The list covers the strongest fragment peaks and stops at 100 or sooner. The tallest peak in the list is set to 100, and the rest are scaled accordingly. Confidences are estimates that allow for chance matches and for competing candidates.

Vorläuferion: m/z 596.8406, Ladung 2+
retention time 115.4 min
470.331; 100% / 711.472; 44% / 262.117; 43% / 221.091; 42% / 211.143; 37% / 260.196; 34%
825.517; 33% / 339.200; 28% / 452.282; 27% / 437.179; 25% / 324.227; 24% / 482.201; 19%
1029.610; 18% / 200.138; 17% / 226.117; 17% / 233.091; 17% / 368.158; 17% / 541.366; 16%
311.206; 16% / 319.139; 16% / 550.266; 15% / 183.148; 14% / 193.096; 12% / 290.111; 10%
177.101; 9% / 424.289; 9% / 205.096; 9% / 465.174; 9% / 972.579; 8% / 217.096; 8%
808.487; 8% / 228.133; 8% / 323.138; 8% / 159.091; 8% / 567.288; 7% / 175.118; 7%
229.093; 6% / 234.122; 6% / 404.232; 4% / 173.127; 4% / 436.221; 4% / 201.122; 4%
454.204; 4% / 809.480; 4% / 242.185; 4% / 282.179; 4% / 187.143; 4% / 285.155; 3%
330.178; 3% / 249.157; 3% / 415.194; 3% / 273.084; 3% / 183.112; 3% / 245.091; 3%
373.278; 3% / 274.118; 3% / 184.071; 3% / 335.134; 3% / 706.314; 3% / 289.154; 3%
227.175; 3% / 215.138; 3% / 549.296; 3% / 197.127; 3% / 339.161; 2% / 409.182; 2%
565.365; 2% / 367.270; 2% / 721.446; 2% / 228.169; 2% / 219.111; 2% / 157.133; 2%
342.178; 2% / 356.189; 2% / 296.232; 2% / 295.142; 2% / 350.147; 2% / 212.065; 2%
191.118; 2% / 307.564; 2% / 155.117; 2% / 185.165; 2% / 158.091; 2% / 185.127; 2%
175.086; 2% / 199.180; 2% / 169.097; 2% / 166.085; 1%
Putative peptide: YGFNIGAPLIK (0.99)
Mods: none | Molecular formula: C58H89N13O14 | Theoretical neutral mass: 1191.6652 Da | Intensity explained: 70% | Bonds covered: 8 of 10 | Stretches of unproven order: I5-G6, I10-K11
Fragment annotation:
m/z 169.097: AP internal
m/z 177.101: GF-CO internal
m/z 183.148: PL-CO internal
m/z 193.096: a2
m/z 199.180: LI-CO internal
m/z 200.138: NI-CO internal
m/z 205.096: GF internal
m/z 211.143: PL internal
m/z 221.091: b2
m/z 226.117: GAP internal
m/z 227.175: LI internal
m/z 228.133: NI internal
m/z 234.122: FN-CO internal
m/z 242.185: y2-H2O
m/z 260.196: y2
m/z 262.117: FN internal
m/z 282.179: APL internal
m/z 285.155: NIG internal
m/z 319.139: GFN internal
m/z 324.227: PLI internal
m/z 339.200: IGAP internal
m/z 350.147: b3-H2O
m/z 356.189: NIGA internal
m/z 368.158: b3
m/z 373.278: y3
m/z 454.204: a4
m/z 465.174: b4-NH3
m/z 470.331: y4
m/z 482.201: b4
m/z 541.366: y5
m/z 706.314: b7-NH3
m/z 711.472: y7
m/z 808.487: y8-NH3
m/z 825.517: y8
m/z 972.579: y9
m/z 1029.610: y10

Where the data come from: The protein sample was treated with trypsin for digestion. Recorded on Q Exactive.